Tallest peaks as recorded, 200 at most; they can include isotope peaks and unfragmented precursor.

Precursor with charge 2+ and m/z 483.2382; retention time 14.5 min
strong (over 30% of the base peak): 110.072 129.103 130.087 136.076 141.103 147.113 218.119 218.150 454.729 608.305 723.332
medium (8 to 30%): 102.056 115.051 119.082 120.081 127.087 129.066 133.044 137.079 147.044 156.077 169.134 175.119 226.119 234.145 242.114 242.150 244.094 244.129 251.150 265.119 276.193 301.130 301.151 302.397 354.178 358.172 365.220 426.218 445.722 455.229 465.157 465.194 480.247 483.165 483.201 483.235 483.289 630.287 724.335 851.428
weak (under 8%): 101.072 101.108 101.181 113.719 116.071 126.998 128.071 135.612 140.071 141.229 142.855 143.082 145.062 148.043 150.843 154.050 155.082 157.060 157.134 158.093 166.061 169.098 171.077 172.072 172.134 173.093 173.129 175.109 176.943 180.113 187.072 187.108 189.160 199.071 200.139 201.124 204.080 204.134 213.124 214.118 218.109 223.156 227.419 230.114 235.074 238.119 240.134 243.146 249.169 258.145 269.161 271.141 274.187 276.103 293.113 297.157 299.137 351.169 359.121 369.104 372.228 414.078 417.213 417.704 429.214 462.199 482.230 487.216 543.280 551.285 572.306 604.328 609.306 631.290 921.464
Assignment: K[GG]DGADFAK - confident, 99%
PTMs: a diglycine remnant of ubiquitin on K1; Elemental formula: C41H64N12O15; Calculated mass: 964.4614 Da; Precursor mass error: +0.5 ppm; Backbone bonds with an ion: 7 of 7; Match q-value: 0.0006; Observed mass: 964.462 Da; Order not fixed by the main ion series: none
Fragment annotation: imm K = 101.11, imm F = 120.08, y1-H2O = 129.10, y1-NH3 = 130.09, y1 = 147.11, y2-H2O = 200.14, y2-NH3 = 201.12, y2 = 218.15, DGA internal = 244.09, b5(2+) = 301.13, b2 = 358.17, DGAD internal = 359.12, y3 = 365.22, y4 = 480.25, y5 = 551.29, y6 = 608.31, y6 13C = 609.31, y7 = 723.33, y7 13C = 724.34

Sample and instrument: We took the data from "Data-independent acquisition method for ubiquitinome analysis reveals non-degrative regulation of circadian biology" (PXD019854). Source species: Homo sapiens. The study develops a data-independent acquisition workflow for antibody-enriched diGly (ubiquitin remnant) peptides and applies it to TNF signaling and the circadian ubiquitinome in human cell lines. Sample details: strain: U2OS; material: cells; treatment: MG132 (proteasome inhibitor); dose: 10 µM; time: 4 h; medium: DMEM with 10% fetal bovine serum; extract: diGly (K-ε-GG) antibody enrichment; fraction: pool P1. Proteins were subjected to digestion with trypsin. Recorded with HCD fragmentation (instrument: Q Exactive).